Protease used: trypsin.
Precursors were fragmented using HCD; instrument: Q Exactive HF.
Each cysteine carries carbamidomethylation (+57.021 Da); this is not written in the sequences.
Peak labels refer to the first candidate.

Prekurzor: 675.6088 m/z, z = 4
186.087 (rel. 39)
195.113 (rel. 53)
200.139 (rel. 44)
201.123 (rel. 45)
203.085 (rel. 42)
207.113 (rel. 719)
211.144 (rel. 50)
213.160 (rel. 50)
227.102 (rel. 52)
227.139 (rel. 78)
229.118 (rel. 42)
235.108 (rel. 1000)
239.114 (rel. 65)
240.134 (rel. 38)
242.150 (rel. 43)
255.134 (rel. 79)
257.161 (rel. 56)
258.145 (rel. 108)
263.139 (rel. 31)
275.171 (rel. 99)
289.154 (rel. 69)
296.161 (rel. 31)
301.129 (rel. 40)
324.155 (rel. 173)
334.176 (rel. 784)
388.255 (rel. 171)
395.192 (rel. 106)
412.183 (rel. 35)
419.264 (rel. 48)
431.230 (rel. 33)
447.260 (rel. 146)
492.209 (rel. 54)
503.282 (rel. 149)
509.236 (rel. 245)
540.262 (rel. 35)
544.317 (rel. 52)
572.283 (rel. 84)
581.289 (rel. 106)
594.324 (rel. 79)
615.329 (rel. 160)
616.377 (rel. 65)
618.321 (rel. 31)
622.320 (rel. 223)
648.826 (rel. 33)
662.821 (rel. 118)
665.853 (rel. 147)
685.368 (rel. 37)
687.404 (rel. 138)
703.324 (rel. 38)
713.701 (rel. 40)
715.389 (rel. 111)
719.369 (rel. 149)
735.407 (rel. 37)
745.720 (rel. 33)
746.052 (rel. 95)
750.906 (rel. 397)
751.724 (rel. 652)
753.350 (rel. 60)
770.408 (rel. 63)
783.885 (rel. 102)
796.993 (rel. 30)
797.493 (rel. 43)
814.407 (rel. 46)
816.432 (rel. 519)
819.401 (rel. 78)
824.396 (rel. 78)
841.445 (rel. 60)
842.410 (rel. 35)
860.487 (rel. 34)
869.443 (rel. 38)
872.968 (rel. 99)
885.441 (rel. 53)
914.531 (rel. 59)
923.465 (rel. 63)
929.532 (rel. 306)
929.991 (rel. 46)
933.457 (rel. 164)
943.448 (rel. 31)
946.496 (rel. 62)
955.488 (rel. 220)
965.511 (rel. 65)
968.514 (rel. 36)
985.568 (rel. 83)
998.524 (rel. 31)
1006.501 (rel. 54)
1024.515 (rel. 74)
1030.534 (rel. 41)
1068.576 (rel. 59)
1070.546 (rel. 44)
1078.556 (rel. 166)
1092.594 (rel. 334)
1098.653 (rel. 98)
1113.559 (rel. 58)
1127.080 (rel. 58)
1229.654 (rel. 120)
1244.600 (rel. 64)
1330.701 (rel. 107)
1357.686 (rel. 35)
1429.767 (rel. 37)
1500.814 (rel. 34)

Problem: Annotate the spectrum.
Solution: 275.171 [y2+], 388.255 [y3+], 503.282 [y4+], 687.404 [y6+], 929.532 [y8+], 1092.594 [y9+], 1229.654 [y10+], 615.329 [y10++], 1330.701 [y11+], 665.853 [y11++], 1429.767 [y12+], 715.389 [y12++], 1500.814 [y13+], 750.906 [y13++], 872.968 [y15++], 929.991 [y16++], 965.511 [y17++], 1078.556 [y19++], 719.369 [y19+++], 1127.080 [y20++], 751.724 [y20+++], 235.108 [b2+], 334.176 [b3+], 447.260 [b4+], 544.317 [b5+], 770.408 [b7+], 841.445 [b8+], 955.488 [b9+], 1068.576 [b10+], 257.161 [y2-H2O+], 258.145 [y2-NH3+], 207.113 [a2+], 419.264 [a4+], 186.087 [internal-AN], 195.113 [internal-PP], 201.123 [internal-VT], 203.085 [internal-MA], 211.144 [internal-LP], 213.160 [internal-VL], 227.102 [internal-PE], 229.118 [internal-LD], 239.114 [internal-TH], 242.150 [internal-LQ], 263.139 [internal-YV], 301.129 [internal-HY], 324.155 [internal-PPE], 395.192 [internal-PPEA], 412.183 [internal-PEAN], 509.236 [internal-PPEAN], 622.320 [internal-PPEANL]

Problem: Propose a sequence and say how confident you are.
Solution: AYVLPPEANLMAVTHYLEALDLQK
Conf.: 99%